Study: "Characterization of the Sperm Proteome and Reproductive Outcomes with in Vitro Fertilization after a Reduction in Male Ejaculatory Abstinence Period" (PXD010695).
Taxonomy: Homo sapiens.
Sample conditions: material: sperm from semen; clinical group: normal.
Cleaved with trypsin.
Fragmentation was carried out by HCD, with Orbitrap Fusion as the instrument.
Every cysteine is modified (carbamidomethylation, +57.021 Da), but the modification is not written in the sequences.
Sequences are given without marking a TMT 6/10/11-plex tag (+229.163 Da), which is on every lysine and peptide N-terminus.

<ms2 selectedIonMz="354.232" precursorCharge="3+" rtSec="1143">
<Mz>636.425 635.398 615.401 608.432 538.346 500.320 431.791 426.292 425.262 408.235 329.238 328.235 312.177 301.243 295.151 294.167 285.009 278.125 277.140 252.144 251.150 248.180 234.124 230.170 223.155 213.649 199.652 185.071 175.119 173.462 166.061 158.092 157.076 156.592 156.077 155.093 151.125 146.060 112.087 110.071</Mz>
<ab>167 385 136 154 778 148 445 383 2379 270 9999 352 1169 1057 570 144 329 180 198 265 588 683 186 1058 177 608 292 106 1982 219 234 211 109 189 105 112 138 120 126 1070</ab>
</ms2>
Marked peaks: 175.119 (y1) | 312.177 (y2) | 156.592 (y2++) | 425.262 (y3) | 538.346 (y4) | 635.398 (y5) | 329.238 (b1) | 426.292 (b2) | 636.425 (b4) | 158.092 (y1-NH3) | 294.167 (y2-H2O) | 295.151 (y2-NH3) | 408.235 (y3-NH3) | 301.243 (a1) | 608.432 (a4) | 223.155 (int. LH-CO) | 251.150 (int. LH) | 110.071 (H immonium) | 112.087 (R-NH3 immonium) | 230.170 (tag ion)
Assignment: VPPILHR, 99%
Formula: C47[13C]4H86N13[15N]O10
Monoisotopic mass: 1059.6756 Da
Matched intensity: 82%
Cleavages seen: 6 of 6
Organism: Homo sapiens
Neutral mass: 1059.674 Da